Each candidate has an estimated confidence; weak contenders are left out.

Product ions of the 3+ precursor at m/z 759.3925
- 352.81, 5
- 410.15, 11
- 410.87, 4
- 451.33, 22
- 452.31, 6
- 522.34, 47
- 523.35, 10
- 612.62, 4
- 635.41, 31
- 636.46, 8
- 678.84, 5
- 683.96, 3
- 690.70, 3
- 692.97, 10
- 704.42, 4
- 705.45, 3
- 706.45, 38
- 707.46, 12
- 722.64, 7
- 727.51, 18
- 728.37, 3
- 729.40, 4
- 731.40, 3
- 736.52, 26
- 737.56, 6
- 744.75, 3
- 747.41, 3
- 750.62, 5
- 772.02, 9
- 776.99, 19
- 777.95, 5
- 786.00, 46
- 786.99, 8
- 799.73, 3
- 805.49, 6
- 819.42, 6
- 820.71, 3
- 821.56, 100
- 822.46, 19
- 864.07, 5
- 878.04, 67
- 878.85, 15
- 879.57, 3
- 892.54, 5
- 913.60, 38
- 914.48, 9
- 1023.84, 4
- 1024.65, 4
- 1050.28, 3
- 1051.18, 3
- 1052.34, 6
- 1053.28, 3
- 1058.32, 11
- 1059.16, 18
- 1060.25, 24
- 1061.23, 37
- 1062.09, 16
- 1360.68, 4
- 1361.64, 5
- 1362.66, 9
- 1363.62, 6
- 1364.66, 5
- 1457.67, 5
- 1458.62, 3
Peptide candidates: {"(tmtpro)-RQDDC(cam)TGSC(cam)SVALAK(tmtpro)": 0.99}
Molecular formula: C80[13C]14H160N24[15N]4O32S2 | Calculated monoisotopic mass: 2275.1546 Da | Bond coverage: 8 of 14 | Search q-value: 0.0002 | Order not shown by the fragments: R1-D3, C5-C9
Explained peaks: 451.33 y1+; 522.34 y2+; 635.41 y3+; 706.45 y4+; 805.49 y5+; 892.54 y6+; 1457.67 y11+; 729.40 y11++; 704.42 b3+; 352.81 b3++; 819.42 b4+; 410.15 b4++; 692.97 b9++; 736.52 b10++; 786.00 b11++; 821.56 b12++; 878.04 b13++; 913.60 b14++; 727.51 b10-H2O++; 776.99 b11-H2O++; 452.31 y1+ isotope; 523.35 y2+ isotope; 636.46 y3+ isotope; 707.46 y4+ isotope; 1458.62 y11+ isotope

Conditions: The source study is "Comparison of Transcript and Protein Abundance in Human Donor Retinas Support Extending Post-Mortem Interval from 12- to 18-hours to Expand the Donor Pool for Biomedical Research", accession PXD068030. The sample material stems from Homo sapiens. Experimental condition: material: retina (macular punch inferior to fovea); mixed in multiplex: post-mortem interval 12 h and 18 h, 7 donors; fraction: high pH fraction 24% acetonitrile. The digest was prepared with trypsin. Fragmentation by CID; spectra measured on Orbitrap Eclipse. Low-resolution MS/MS; allow 0.5 m/z on fragment masses.